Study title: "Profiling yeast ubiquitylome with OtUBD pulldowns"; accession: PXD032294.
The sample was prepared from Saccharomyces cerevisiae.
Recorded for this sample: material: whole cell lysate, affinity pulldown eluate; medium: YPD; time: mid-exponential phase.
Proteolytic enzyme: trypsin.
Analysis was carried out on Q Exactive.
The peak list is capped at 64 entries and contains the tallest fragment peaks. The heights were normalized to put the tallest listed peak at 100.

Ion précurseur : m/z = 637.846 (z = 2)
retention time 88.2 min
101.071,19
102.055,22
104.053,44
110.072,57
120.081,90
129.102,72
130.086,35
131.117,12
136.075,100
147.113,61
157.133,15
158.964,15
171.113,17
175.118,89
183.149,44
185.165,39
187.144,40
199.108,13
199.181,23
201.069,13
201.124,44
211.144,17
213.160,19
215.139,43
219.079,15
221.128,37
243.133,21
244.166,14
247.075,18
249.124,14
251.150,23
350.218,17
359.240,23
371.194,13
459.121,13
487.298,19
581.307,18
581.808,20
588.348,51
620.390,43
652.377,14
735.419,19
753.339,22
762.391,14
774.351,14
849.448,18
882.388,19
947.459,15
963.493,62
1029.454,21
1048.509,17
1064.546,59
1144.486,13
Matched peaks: 120.081 Imm-F, 175.118 y(1), 183.149 a(2), 211.144 b(2), 487.298 y(4), 581.307 y(10)(2+), 581.808 y(10)(2+) isotope, 588.348 y(5), 735.419 y(6), 849.448 y(7), 963.493 y(8), 1064.546 y(9)
Ranking: {"IPTNNFTVNVR": "high"}
Modified residues: none
Molecular formula: C56H91N17O17
Theoretical neutral mass: 1273.6779 Da
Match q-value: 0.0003
Source protein: Inhibitory regulator protein IRA1 (IRA1, P18963)
Residues: 1933-1943
Species: Saccharomyces cerevisiae
Neutral mass: 1273.677 Da